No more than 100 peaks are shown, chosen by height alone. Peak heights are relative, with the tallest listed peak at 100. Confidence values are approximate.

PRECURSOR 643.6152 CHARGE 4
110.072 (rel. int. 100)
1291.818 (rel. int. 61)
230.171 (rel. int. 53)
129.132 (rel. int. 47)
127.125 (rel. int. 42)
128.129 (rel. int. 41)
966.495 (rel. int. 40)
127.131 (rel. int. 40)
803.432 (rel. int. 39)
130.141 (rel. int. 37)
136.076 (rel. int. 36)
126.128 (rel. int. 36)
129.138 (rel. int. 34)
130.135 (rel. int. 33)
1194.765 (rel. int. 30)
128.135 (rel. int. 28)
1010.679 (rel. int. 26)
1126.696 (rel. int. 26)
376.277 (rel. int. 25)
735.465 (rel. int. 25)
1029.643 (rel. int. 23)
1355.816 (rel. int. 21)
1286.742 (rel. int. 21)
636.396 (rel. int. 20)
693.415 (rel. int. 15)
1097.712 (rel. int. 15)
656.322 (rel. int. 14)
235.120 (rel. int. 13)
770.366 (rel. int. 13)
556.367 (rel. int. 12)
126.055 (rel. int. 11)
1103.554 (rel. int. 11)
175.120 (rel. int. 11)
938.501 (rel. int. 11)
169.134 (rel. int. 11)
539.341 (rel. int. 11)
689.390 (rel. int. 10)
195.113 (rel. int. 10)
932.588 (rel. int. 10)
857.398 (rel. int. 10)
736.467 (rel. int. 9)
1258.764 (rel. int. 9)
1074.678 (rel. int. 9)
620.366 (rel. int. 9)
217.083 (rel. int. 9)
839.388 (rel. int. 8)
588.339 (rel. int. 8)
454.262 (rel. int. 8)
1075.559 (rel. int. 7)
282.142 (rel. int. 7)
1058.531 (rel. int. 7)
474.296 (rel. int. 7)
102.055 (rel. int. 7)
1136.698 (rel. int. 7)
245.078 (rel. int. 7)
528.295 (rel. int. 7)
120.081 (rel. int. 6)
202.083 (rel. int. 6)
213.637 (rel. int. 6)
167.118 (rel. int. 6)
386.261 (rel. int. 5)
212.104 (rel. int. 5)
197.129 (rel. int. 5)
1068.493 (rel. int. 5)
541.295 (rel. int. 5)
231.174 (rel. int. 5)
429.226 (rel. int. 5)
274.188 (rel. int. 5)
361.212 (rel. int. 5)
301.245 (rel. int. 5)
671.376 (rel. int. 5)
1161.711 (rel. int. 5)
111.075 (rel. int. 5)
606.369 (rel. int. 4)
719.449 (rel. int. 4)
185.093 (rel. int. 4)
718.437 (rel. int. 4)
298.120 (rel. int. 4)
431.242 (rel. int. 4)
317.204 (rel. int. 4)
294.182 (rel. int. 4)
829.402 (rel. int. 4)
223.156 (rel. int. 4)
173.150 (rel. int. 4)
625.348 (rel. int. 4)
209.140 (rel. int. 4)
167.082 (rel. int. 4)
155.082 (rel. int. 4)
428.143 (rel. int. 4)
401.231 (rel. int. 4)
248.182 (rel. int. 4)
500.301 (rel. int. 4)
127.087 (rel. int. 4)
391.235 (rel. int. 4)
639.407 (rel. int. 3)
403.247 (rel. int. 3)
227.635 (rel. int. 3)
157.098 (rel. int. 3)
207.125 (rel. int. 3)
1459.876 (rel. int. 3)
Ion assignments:
  110.07 imm. H
  1291.82 y8-CH4SO
  230.17 tag ion
  129.13 reporter
  127.13 reporter
  128.13 reporter
  966.50 b6
  127.13 reporter
  803.43 b5
  130.14 reporter
  136.08 imm. Y
  126.13 reporter
  129.14 reporter
  130.14 reporter
  1194.77 y7-CH4SO
  128.14 reporter
  1010.68 y5-CH4SO
  376.28 y1
  1355.82 y8
  1097.71 y6-CH4SO
  556.37 y3-CH4SO
  1103.55 b7
  938.50 a6
  689.39 b4
  1258.76 y7
  1074.68 y5
  620.37 y3
  588.34 b3
  1075.56 a7
  474.30 b2
  231.17 tag ion iso1
  361.21 b1
  671.38 b4-H2O
  1161.71 y6
  111.08 imm. H iso1
  639.41 internal-PSPK(tmt)
Best match: (tmt)-MLNTNYHLPPSPK(tmt)PM(ox)K(tmt) (0.99)
Theoretical neutral mass: 2570.4322 Da
Mass error: -0.2 ppm
Taxon: Homo sapiens

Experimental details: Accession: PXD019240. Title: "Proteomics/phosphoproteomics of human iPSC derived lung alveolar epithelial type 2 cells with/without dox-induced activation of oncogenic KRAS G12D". Biological source: Homo sapiens. The sample: strain: iPSC line with NKX2-1 GFP and SFTPC tdTomato reporters; material: iPSC-derived alveolar epithelial type 2 cells; genotype: doxycycline-inducible KRAS G12D in AAVS1; extract: whole proteome; tmt mix: doxycycline vs vehicle. Protease: trypsin. Acquisition was done on Q Exactive HF-X. Charge deconvolution was applied to those fragments whose charge was readable.